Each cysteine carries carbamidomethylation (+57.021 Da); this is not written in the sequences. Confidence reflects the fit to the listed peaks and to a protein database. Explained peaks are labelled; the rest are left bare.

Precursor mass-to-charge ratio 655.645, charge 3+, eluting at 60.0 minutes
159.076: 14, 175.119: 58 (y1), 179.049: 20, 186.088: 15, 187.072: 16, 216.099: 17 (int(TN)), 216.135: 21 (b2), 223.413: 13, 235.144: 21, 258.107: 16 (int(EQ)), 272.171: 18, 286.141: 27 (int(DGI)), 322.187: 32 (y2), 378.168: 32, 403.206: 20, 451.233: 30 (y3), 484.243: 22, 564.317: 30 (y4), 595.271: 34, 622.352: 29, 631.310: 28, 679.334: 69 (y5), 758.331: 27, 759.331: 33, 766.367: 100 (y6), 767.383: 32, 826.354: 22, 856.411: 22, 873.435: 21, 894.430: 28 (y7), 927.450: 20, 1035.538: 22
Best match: SKPEDGITNEQSDIEFR (secure, 99%)
Explained intensity: 47%
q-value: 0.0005
Neutral mass: 1963.913 Da
Order taken from the database: S1-K2, P3-E10

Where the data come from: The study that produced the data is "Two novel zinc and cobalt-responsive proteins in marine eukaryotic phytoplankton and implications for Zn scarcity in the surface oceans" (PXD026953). Conditions of this sample: organism: Thalassiosira pseudonana; strain: CCMP1335; material: whole cells; treatment: cobalt added (no zinc); time: log phase; medium: EDTA-buffered trace metal seawater medium. Digestion of the proteins employed trypsin. MS/MS acquired on Q Exactive.